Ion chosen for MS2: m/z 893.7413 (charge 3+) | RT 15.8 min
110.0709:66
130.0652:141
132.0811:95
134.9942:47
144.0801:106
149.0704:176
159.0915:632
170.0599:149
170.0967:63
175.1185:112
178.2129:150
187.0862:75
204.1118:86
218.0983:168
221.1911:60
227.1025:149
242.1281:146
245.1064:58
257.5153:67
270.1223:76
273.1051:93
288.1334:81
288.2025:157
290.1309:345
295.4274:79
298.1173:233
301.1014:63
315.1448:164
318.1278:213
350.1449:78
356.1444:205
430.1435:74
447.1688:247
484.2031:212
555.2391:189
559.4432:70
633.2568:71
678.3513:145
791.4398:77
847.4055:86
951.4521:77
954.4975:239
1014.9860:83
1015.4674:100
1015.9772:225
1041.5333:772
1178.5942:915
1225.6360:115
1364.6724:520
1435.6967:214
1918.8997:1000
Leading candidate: WMEWQPEEQAWHSYINFELR (99%)
Elemental formula: C125H167N31O34S
Error: +0.3 ppm
Bonds covered: 12 of 19
Assignments:
175.1185,y1
288.2025,y2
678.3513,y5
791.4398,y6
954.4975,y7
1041.5333,y8
1178.5942,y9
1364.6724,y10
1435.6967,y11
1918.8997,y15
318.1278,b2
447.1688,b3
1014.9860,y16-H2O(2+)
1015.4674,y16-NH3(2+)
290.1309,a2
227.1025,internal-PE
315.1448,internal-WQ
356.1444,internal-PEE
484.2031,internal-QPEE
555.2391,internal-PEEQA
110.0709,immonium H
159.0915,immonium W
1015.9772,y16-NH3(2+) 13C

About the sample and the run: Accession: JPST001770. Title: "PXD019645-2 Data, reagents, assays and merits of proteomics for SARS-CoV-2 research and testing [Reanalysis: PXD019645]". Enzyme: trypsin. MS used: Orbitrap Fusion Lumos.